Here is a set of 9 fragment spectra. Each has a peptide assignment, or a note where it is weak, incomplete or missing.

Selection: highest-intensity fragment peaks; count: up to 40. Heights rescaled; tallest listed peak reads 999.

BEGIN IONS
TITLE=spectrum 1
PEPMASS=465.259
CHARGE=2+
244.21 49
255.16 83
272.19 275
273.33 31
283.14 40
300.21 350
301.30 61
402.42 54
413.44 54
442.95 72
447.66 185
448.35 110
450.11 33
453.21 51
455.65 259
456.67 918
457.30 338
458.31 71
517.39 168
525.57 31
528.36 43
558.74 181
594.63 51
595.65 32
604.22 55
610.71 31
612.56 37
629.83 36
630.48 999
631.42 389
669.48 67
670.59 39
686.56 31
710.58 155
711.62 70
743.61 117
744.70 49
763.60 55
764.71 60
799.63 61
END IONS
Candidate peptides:
1. WLIDGTPK (strong)
Peak assignments: y2 at 244.21, a2 at 272.19, b2 at 300.21, y4 at 402.42, b3 at 413.44, precursor-H2O²⁺ at 456.67, y5 at 517.39, b4 at 528.36, y6-H2O at 612.56, y6 at 630.48, y6 13C at 631.42, b6 at 686.56, y7 at 743.61, y7 13C at 744.70

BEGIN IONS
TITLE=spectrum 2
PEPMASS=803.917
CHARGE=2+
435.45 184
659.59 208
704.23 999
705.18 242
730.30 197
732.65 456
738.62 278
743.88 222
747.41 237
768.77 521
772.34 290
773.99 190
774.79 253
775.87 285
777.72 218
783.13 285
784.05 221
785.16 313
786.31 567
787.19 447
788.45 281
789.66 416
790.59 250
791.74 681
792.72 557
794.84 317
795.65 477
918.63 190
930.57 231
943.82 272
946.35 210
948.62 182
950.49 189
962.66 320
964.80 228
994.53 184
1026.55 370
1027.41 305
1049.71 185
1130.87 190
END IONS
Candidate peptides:
1. ISPFLTDAAQQPYR (very weak)
Peak assignments: y3 at 435.45, b6 at 659.59, y12²⁺ at 704.23, y13²⁺ at 747.41, precursor-H2O²⁺ at 794.84, y8 at 948.62, b10-H2O at 1026.55, b10-H2O 13C at 1027.41, y9 at 1049.71

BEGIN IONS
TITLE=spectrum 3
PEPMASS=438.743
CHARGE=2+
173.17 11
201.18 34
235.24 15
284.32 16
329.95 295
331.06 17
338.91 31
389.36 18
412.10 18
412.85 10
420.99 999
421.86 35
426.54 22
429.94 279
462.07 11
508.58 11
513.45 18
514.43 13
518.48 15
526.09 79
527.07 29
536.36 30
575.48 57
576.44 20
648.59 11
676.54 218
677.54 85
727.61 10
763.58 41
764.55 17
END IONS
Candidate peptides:
1. LSTGETLR (strong)
Peak assignments: b2 at 201.18, y6-H2O²⁺ at 329.95, y6²⁺ at 338.91, y3 at 389.36, precursor-H2O²⁺ at 429.94, y5 at 575.48, y5 13C at 576.44, y6 at 676.54, y6 13C at 677.54, y7 at 763.58, y7 13C at 764.55

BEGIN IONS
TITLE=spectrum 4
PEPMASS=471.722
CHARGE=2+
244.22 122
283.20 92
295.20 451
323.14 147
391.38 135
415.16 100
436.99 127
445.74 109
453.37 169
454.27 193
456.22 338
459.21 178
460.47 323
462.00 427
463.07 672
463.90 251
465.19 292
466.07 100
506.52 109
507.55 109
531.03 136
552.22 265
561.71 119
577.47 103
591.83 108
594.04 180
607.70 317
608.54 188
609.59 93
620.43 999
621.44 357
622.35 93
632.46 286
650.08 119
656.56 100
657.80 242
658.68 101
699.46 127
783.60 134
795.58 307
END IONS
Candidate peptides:
1. FFAAM[Oxidation]PDK (very weak)
Peak assignments: y2-H2O at 244.22, b2 at 295.20, precursor-H2O²⁺ at 463.07, y5 at 577.47, y7 at 795.58

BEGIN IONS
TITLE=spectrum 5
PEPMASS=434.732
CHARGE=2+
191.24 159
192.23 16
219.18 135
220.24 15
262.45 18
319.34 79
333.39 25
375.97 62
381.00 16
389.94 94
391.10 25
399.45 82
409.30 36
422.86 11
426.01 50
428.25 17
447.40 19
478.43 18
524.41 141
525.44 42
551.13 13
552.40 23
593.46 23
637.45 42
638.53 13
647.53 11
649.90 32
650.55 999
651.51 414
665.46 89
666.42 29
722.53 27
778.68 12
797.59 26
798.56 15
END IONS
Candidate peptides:
1. AFGDAFLK (moderate)
Peak assignments: a2 at 191.24, b2 at 219.18, y7²⁺ at 399.45, precursor-H2O²⁺ at 426.01, y5 at 593.46, y6 at 650.55, y6 13C at 651.51, b7 at 722.53, y7 at 797.59, y7 13C at 798.56

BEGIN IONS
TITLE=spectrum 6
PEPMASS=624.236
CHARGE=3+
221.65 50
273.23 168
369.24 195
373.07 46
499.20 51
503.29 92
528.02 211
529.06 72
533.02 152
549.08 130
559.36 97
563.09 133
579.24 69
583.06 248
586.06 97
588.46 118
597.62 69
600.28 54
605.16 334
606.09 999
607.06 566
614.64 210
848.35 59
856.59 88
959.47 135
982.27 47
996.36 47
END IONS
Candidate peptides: unassigned

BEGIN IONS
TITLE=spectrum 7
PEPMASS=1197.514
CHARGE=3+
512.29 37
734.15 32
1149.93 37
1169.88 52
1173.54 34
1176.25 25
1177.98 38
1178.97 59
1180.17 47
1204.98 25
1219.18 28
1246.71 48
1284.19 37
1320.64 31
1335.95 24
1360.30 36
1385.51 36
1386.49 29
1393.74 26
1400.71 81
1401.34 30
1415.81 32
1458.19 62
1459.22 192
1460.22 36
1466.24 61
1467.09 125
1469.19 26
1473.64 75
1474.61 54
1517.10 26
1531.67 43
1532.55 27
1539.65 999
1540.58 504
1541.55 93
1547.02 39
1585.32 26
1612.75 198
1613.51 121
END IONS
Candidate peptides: no confident match

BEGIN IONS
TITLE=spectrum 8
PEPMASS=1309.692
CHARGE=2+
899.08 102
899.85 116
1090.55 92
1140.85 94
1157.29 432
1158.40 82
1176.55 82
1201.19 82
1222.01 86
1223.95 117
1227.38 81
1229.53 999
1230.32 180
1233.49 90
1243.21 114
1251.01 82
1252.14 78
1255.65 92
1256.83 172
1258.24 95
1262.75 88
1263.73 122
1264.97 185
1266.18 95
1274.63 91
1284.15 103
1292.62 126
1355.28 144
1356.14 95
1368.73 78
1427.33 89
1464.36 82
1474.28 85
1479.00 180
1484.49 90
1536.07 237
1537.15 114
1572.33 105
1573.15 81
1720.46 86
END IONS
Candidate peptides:
1. VVIDGLVATSQGPGTAM[Oxidation]EFALAIVDK (weak)
Peak assignments: b12 at 1140.85, y11 at 1223.95, y14 at 1479.00, y15 at 1536.07, y15 13C at 1537.15

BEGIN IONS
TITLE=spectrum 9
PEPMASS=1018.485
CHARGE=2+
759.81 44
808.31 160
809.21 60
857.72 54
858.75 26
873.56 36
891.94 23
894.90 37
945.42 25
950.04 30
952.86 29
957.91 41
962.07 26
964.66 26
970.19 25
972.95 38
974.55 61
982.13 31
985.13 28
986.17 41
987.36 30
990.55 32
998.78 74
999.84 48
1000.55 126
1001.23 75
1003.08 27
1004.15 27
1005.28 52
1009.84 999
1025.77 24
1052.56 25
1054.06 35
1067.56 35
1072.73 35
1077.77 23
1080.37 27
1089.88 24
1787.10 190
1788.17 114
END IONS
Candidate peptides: no reliable match

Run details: The biological source of the sample is Selaginella moellendorffii. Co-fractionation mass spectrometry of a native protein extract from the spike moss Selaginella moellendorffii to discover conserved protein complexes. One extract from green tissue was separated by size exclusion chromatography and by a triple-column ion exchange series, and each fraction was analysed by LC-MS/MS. The protease here was trypsin. Measurements were performed with Orbitrap Fusion Lumos as the instrument. Fragment m/z values are accurate only to about 0.5.